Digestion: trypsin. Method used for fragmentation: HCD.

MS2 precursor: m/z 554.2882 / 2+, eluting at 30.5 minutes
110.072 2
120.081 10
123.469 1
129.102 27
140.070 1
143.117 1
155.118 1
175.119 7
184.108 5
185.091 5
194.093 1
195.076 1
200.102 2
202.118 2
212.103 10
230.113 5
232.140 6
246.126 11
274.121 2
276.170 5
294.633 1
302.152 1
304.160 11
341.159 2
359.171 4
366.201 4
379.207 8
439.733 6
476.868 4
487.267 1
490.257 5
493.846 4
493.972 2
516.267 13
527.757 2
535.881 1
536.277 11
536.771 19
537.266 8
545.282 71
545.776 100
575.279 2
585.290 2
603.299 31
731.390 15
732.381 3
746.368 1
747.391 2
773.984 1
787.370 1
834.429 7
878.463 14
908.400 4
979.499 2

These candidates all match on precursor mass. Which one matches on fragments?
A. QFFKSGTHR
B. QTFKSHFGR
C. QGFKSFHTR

Candidate B. Matching the b and y ions to the spectrum gives 3 for A, 13 for B and 4 for C.

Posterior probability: 0.99
Peaks accounted for: 110.072 H immonium, 120.081 F immonium, 175.119 y1, 202.118 a2, 212.103 b2-H2O, 230.113 b2, 232.140 y2, 276.170 internal FK, 302.152 y5++, 359.171 b3-H2O, 366.201 y6++, 379.207 y3, 439.733 y7++, 487.267 b4-H2O, 490.257 y8++, 516.267 y4, 545.282 parent-H2O++, 545.776 parent-NH3++, 575.279 b5-NH3, 585.290 y5-H2O, 603.299 y5, 731.390 y6, 878.463 y7, 979.499 y8